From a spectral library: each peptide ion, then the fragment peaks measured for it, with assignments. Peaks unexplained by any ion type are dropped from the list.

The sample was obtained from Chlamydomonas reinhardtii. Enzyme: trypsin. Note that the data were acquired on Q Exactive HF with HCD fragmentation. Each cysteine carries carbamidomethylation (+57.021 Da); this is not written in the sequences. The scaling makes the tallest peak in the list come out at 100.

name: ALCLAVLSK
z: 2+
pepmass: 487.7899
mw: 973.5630
productMz: [129.103,133.043,147.113,157.133,185.128,215.139,234.144,284.196,345.161,347.228,517.329,630.416,790.442]
rel: [22,41,23,100,38,12,26,12,41,22,30,20,21]
assignment: ["y1-H2O","imm(C(cam))","y1","a2","b2","y4-NH3++","y2","int LAV","b3","y3","y5","y6","y7"]
Posterior probability: 99%

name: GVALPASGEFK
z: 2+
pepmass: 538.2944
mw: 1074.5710
productMz: [120.081,129.102,147.113,157.097,216.098,228.134,294.181,368.187,442.194,567.277,589.262,638.314,735.366,919.488]
rel: [11,55,6,61,12,100,10,18,16,12,7,9,71,7]
assignment: ["imm(F)","a2","y1","b2","int ASG","b3","y2","y7++","int PASGE","y5","int PASGEF","y6","y7","y9"]
Posterior probability: 99%

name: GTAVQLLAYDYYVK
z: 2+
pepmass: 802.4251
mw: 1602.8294
productMz: [101.072,129.102,130.086,136.076,141.066,147.113,159.077,212.103,230.113,246.181,299.171,301.187,329.182,350.135,409.244,442.159,463.221,513.197,572.307,687.335,850.401,851.400,921.434,1034.521,1035.519,1147.605,1258.634]
rel: [13,17,13,33,23,27,10,100,37,19,14,21,14,13,25,21,9,7,25,14,15,16,21,21,25,12,7]
assignment: ["imm(Q)","y1-H2O","y1-NH3","imm(Y)","b2-H2O","y1","b2","b3-H2O","b3","y2","int AVQ","a4","b4","int AYD","y3","int YDY","int LAYD","int AYDY","y4","y5","y6","y6 M+1","y7","y8","y8 M+1","y9","y10-NH3"]
Posterior probability: 99%

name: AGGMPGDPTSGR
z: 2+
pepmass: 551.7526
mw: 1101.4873
productMz: [101.071,104.053,129.066,158.092,175.119,186.087,270.108,393.691,517.273,632.306,786.373]
rel: [6,21,12,11,58,78,25,48,100,7,60]
assignment: ["a2","imm(M)","b2","a3","y1","b3","int PGD","y8++","y5","y6","y8"]
Posterior probability: 99%